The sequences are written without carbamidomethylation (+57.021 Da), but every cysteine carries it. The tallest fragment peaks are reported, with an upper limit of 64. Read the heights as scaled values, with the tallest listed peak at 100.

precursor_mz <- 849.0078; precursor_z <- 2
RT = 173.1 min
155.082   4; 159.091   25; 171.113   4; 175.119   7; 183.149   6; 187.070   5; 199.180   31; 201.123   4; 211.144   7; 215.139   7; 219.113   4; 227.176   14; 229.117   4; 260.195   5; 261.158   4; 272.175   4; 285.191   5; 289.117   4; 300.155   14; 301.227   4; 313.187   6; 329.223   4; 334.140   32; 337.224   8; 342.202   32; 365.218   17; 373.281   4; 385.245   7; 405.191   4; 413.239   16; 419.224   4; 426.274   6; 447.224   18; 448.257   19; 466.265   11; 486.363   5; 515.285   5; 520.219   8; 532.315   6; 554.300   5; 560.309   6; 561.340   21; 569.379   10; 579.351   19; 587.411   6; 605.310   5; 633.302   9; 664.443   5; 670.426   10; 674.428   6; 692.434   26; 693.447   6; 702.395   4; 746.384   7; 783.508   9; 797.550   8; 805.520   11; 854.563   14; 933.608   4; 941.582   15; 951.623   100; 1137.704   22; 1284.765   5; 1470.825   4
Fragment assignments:
internal PG: 155.082
immonium W: 159.091
internal PL-28: 183.149
internal DA: 187.070
a2: 199.180
internal ID-28: 201.123
internal PL: 211.144
internal LT: 215.139
internal AF: 219.113
b2: 227.176
internal ID: 229.117
y2: 260.195
internal IDA: 300.155
internal DAF: 334.140
b3: 342.202
internal PGPL: 365.218
y3: 373.281
a4: 385.245
internal AFW: 405.191
b4: 413.239
internal IDAF: 447.224
internal PGPLT: 466.265
y4: 486.363
internal DAFW: 520.219
a5: 532.315
b5: 560.309
internal PGPLTI: 579.351
y5: 587.411
b6: 746.384
y7: 797.550
y8: 854.563
y9-18: 933.608
y9: 951.623
y10: 1137.704
y11: 1284.765
y13: 1470.825
ID: LIDAFWPGPLTIILK 0.99
Modified residues: none; Monoisotopic mass: 1695.9964 Da; Matched intensity: 68%; Backbone bonds with an ion: 11 of 14; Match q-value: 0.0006; Organism: Cupriavidus metallidurans; Measured neutral mass: 1696.001 Da; Order taken from the database: P9-L10, L14-K15

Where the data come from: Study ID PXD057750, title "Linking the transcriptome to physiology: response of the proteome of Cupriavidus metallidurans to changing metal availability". The sample was prepared from Cupriavidus metallidurans CH34. Conditions of this sample: medium: Tris-buffered mineral salt medium with sodium gluconate. For digestion, trypsin was used. Instrument: Orbitrap Exploris 480 (fragmentation by HCD).